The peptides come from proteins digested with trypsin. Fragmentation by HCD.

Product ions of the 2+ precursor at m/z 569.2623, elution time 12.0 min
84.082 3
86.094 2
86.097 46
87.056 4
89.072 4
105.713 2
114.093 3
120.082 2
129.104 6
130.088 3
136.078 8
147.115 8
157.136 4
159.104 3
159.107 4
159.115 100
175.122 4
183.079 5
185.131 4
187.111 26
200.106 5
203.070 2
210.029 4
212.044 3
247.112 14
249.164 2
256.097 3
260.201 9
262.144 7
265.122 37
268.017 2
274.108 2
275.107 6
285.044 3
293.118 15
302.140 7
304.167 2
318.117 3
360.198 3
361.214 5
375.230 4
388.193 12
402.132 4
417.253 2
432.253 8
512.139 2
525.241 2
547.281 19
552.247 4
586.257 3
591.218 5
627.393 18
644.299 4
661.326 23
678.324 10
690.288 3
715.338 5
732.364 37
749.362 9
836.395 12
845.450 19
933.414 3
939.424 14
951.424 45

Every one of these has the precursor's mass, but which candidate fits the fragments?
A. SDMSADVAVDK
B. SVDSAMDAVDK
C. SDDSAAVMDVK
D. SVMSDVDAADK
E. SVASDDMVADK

Which one? B, SVDSAMDAVDK.

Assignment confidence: 99%
Assignments: {"K-NH3 immonium": 84.082, "y1-H2O": 129.104, "y1-NH3": 130.088, "y1": 147.115, "a2": 159.115, "b2": 187.111, "DS internal": 203.070, "DSA-H2O internal": 256.097, "y2": 262.144, "DSA internal": 274.108, "b3": 302.140, "AMD internal": 318.117, "y3": 361.214, "y4": 432.253, "y5": 547.281, "y6": 678.324, "y7": 749.362, "y8": 836.395, "y9-H2O": 933.414, "y9": 951.424}